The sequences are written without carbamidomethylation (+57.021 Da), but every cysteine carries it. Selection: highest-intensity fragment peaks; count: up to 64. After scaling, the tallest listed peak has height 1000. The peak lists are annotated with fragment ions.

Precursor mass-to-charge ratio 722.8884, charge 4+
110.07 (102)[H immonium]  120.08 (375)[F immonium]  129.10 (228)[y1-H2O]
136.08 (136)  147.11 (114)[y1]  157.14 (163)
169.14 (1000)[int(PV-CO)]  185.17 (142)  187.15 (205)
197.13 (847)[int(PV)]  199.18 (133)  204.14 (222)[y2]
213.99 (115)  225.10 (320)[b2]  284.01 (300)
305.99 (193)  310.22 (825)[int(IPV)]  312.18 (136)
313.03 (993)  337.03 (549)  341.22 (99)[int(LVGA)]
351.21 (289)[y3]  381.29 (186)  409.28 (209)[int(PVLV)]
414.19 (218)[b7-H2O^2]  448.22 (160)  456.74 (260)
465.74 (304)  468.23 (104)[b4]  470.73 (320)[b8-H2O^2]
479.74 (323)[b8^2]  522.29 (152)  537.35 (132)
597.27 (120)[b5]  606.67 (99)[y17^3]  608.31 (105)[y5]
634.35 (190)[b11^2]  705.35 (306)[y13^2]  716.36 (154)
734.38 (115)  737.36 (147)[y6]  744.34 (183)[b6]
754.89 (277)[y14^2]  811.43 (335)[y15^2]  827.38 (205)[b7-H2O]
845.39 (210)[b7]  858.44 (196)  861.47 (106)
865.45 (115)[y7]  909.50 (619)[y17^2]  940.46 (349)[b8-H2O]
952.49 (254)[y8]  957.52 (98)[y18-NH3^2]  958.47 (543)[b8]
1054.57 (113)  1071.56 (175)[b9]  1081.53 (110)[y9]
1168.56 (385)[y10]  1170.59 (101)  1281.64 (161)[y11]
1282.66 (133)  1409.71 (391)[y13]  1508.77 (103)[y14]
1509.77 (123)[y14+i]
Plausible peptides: {"SHKDEFTIIPVLVGALSESKEQEFGK": "99%"}
Formula: C130H206N32O42 | Monoisotopic mass: 2887.4967 Da | Share of listed intensity explained: 68% | Backbone bonds with an ion: 20 of 25 | Source protein: Protein MEMO1 (MEMO1, Q9Y316) | Position in protein: 146-171 | Measured neutral mass: 2887.524 Da | Residues whose order the peaks leave open: S1-H2, K3-D4, P10-V11, G14-A15, Q22-E23

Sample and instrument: The sample was taken from Homo sapiens. MS/MS fragmentation: HCD.